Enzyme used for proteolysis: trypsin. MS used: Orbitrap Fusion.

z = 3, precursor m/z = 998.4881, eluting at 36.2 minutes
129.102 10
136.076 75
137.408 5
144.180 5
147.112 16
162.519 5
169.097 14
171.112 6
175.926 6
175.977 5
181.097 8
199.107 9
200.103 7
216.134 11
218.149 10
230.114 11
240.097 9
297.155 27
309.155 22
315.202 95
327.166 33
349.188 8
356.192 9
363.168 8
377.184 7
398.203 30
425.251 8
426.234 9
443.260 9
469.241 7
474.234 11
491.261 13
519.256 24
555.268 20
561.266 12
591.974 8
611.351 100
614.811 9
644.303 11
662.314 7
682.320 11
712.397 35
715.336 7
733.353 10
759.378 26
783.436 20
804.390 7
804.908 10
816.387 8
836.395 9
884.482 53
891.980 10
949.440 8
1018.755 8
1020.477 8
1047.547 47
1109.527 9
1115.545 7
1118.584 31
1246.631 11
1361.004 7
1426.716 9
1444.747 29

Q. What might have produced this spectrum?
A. AAYGGVYTATTAATSYPTQAYTATPAQPAK (confident, 99%)

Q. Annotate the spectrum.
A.
y1-H2O	129.10
immonium Y	136.08
y1	147.11
internal PA	169.10
internal PT-CO	171.11
internal PT-H2O	181.10
internal PT	199.11
internal QA	200.10
y2	218.15
internal TQ	230.11
internal PAQ	297.16
internal PTQ-H2O	309.16
y3	315.20
internal PTQ	327.17
b4	363.17
internal YGGV	377.18
internal PTQA	398.20
y4-H2O	425.25
y4-NH3	426.23
y4	443.26
a6	491.26
b6	519.26
internal PTQAY	561.27
y6	611.35
internal PTQAYT	662.31
b7	682.32
y7	712.40
y8	783.44
b9-H2O	836.40
y9	884.48
y10	1047.55
b12-H2O	1109.53
y11	1118.58
y12	1246.63
y14	1444.75

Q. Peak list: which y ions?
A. y1, y2, y3, y4, y6, y7, y8, y9, y10, y11, y12 and y14.